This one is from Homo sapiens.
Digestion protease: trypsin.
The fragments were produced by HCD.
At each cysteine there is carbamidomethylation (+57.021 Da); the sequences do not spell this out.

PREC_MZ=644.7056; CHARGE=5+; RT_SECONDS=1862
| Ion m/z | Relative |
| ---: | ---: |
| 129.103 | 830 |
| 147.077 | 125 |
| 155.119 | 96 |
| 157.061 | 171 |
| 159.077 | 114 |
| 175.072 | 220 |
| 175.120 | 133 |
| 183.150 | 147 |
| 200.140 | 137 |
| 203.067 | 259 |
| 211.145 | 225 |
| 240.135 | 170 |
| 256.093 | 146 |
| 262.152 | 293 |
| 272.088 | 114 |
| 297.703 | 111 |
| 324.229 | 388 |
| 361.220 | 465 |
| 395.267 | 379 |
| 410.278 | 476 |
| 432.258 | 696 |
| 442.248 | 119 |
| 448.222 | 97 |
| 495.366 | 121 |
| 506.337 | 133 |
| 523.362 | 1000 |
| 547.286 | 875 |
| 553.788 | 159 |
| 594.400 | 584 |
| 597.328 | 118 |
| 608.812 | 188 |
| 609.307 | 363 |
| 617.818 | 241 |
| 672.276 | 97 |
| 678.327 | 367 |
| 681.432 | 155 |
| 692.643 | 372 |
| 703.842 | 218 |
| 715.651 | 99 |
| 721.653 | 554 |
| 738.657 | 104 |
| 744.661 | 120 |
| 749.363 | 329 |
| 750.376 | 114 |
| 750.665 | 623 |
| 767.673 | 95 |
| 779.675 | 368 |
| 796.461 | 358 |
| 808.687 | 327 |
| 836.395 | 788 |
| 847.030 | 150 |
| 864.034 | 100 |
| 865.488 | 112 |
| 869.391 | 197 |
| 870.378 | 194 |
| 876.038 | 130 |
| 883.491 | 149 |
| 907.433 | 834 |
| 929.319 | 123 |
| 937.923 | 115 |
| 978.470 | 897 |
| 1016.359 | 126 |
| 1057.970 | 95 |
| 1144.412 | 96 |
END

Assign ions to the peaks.
y1+ +R 175.120, y2+ +S 262.152, y3+ +V 361.220, y4+ +A 432.258, y5+ +D 547.286, y6+ +M 678.327, y7+ +A 749.363, y8+ +S 836.395, y9+ +A 907.433, y10+ +A 978.470, y11++ +K 553.788, y12++ +Q 617.818, y14++ +GD 703.842, y17++ +SED 869.391, y18++ +H 937.923, y21+++ +GGS 692.643, y22+++ +S 721.653, y23+++ +S 750.665, y24+++ +S 779.675, y25+++ +S 808.687, y26+++ +D 847.030, y27+++ +S 876.038, b2+ +KA 200.140, b4+ +PL 410.278, b5+ +L 523.362, b6+ +A 594.400, b6++ 297.703, b7+ +S 681.432, b8+ +D 796.461, b9+ +S 883.491, b9++ 442.248, y12-H2O++ 608.812, y12-NH3++ 609.307, b5-NH3+ 506.337, b9-H2O+ 865.488, a5+ 495.366, internal-SS-CO 147.077, internal-SS-H2O 157.061, internal-AS 159.077, internal-SS 175.072, internal-PL-CO 183.150, internal-SD 203.067, internal-PL 211.145, internal-PLL 324.229, internal-APLL 395.267, internal-PLLASD 597.328

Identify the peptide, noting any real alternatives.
{"KAPLLASDSSSSGGSHSEDGDQKAASAMDAVSR": "99%"}

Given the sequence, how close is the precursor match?
The mass error is +5.3 ppm, as the calculated m/z is 644.7022.

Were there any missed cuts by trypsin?
2, after K1 and K23.

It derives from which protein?
Serine/threonine-protein phosphatase 6 regulatory subunit 2 (PPP6R2, O75170), residues 814 to 846.